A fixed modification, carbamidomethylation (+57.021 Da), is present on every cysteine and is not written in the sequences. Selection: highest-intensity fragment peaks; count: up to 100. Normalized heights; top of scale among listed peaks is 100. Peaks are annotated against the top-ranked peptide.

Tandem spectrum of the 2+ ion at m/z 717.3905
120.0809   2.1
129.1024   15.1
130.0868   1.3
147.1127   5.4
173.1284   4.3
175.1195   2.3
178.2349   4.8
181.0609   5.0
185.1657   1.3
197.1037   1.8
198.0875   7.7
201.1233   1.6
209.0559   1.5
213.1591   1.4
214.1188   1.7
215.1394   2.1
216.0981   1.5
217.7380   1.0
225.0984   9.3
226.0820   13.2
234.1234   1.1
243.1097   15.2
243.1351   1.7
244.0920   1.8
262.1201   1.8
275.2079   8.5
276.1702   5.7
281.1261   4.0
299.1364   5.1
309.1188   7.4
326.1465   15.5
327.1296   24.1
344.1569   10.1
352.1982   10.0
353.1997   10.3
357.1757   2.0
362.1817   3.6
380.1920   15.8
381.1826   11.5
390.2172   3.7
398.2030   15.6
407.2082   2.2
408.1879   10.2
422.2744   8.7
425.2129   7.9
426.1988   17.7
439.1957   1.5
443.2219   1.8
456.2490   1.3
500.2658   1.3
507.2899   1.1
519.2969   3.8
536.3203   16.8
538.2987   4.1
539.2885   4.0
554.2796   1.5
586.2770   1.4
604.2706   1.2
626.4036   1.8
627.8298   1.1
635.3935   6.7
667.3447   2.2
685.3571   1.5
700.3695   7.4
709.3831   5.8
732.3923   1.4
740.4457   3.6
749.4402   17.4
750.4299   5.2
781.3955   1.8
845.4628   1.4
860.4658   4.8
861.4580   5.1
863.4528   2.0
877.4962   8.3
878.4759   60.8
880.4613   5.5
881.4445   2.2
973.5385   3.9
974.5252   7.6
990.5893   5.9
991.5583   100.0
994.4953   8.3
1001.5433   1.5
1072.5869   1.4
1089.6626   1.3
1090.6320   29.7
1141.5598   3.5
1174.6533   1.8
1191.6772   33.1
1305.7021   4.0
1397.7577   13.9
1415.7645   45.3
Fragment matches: 120.0809 -> F immonium; 129.1024 -> y1-H2O; 130.0868 -> y1-NH3; 147.1127 -> y1; 173.1284 -> int TV-CO; 185.1657 -> int VI-CO; 198.0875 -> int NT-H2O; 201.1233 -> int TV; 213.1591 -> int VI; 214.1188 -> int NV; 215.1394 -> int IE-CO; 216.0981 -> int NT; 225.0984 -> b2-H2O; 226.0820 -> b2-NH3; 234.1234 -> int NF-CO; 243.1097 -> b2; 243.1351 -> int IE; 244.0920 -> int EN; 262.1201 -> int NF; 275.2079 -> y2; 276.1702 -> int FK; 326.1465 -> b3-H2O; 327.1296 -> b3-NH3; 344.1569 -> b3; 357.1757 -> int IEN; 390.2172 -> int NFK; 422.2744 -> y3; 425.2129 -> b4-H2O; 426.1988 -> b4-NH3; 443.2219 -> b4; 456.2490 -> int VIEN; 519.2969 -> y4-NH3; 536.3203 -> y4; 538.2987 -> b5-H2O; 539.2885 -> b5-NH3; 635.3935 -> y5; 667.3447 -> b6-H2O; 685.3571 -> b6; 732.3923 -> y6-NH3; 749.4402 -> y6; 781.3955 -> b7-H2O; 860.4658 -> y7-H2O; 861.4580 -> y7-NH3; 878.4759 -> y7; 880.4613 -> b8-H2O; 881.4445 -> b8-NH3; 973.5385 -> y8-H2O; 974.5252 -> y8-NH3; 991.5583 -> y8; 994.4953 -> b9-H2O; 1090.6320 -> y9; 1141.5598 -> b10-H2O; 1174.6533 -> y10-NH3; 1191.6772 -> y10; 1305.7021 -> y11
Candidate: QNTVIENVNFKK, probability 99%
Formula: C63H104N18O20
Monoisotopic mass: 1432.7674 Da
Precursor error: -0.7 ppm
Explained intensity: 70%
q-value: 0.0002

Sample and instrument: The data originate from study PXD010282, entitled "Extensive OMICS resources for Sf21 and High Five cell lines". The study covers Spodoptera frugiperda and Trichoplusia ni. The sample: strain: High Five; material: cells; extract: tryptic peptides, high pH reversed-phase prefractionated; method: MaxQuant Andromeda peak list, HCD FTMS. Protease: trypsin. The peak lists were processed by MaxQuant, which moves fragments of known charge to their 1+ m/z.